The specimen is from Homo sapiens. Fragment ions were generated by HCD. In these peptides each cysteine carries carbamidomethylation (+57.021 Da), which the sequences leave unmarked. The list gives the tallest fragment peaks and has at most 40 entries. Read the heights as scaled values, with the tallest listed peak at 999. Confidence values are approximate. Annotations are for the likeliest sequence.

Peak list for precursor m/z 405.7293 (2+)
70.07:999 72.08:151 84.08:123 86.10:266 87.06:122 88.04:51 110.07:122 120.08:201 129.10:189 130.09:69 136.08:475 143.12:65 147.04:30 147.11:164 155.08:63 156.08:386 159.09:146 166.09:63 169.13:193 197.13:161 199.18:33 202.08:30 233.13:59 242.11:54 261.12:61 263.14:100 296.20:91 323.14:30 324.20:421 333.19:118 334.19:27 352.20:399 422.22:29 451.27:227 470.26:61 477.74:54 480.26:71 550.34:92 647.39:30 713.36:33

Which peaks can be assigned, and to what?
imm P (70.07) | imm V (72.08) | imm H (110.07) | imm Y (136.08) | y(1) (156.08) | internal PV-CO (169.13) | internal PV (197.13) | a(2) (233.13) | b(2) (261.12) | internal PVV (296.20) | y(6) 2+ (324.20) | y(3)-H2O (334.19) | y(3) (352.20) | y(4) (451.27) | y(5) (550.34) | y(6) (647.39)

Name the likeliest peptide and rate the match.
YPVVPVH
Est. probability: 98%
Alternative assignments: -

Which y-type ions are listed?
y1, y3, y4, y5 and y6.

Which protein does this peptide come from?
Non-secretory ribonuclease (RNASE2, P10153), residues 150 to 156 (other genes whose proteins hold it: 1).